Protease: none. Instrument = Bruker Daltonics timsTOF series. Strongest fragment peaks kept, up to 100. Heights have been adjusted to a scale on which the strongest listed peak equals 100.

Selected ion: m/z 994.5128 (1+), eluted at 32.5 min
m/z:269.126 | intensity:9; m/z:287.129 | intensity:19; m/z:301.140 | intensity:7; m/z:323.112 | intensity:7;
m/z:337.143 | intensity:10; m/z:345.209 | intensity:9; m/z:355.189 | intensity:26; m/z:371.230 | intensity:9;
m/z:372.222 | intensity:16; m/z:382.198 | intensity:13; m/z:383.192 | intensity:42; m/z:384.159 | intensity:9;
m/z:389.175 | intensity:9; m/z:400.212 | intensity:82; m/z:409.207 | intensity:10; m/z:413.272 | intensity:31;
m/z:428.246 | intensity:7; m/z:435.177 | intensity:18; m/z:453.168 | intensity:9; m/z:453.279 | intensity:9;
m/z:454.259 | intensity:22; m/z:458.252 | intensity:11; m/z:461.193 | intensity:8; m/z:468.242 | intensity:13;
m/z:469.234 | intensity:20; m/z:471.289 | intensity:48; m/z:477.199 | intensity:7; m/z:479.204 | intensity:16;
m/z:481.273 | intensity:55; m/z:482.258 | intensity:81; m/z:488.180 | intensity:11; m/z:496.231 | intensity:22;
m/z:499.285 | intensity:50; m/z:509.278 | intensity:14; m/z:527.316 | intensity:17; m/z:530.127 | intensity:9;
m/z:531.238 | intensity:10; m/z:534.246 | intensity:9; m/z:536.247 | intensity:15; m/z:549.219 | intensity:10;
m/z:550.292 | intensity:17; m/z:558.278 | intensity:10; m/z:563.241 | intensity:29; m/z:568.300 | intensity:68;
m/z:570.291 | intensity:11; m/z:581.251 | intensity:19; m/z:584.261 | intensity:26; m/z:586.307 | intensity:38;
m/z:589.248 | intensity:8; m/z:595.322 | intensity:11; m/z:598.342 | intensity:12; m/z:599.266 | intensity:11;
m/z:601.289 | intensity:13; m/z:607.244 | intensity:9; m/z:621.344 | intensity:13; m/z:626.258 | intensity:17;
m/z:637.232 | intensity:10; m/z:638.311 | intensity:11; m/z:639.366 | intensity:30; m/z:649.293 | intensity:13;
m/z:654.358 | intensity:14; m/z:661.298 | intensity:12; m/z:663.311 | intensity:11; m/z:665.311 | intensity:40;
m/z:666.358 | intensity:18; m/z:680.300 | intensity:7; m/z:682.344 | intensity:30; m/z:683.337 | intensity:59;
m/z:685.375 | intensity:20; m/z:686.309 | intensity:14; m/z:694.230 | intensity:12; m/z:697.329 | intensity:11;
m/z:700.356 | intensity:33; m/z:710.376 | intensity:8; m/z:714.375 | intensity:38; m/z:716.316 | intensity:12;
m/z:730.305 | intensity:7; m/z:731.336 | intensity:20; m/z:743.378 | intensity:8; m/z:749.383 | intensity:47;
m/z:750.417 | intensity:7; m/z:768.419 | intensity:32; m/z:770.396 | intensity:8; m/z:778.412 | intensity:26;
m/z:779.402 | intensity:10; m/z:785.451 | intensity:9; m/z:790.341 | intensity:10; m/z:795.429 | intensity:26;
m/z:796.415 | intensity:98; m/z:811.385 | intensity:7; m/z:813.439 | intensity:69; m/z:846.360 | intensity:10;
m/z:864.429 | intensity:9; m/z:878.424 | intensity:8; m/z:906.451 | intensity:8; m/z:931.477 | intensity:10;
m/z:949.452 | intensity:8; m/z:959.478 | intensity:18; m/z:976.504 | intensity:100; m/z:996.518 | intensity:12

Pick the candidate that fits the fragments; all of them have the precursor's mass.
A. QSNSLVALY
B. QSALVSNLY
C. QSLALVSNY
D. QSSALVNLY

The answer is B, QSALVSNLY. Matching the b and y ions to the spectrum gives 3 for A, 10 for B, 5 for C and 6 for D.

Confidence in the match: confident
Labelled peaks:
mz,ion
976.504,p-H2O
796.415,b8-NH3
400.212,b4
482.258,b5-NH3
813.439,b8
568.300,b6-H2O
683.337,b7-NH3
481.273,b5-H2O
499.285,b5
471.289,a5
383.192,b4-NH3
586.307,b6
700.356,b7
682.344,b7-H2O
795.429,b8-H2O
496.231,y4
287.129,b3
372.222,a4
479.204,y4-NH3
382.198,b4-H2O
595.322,y5
779.402,y7
409.207,y3
785.451,a8
371.230,SALV internal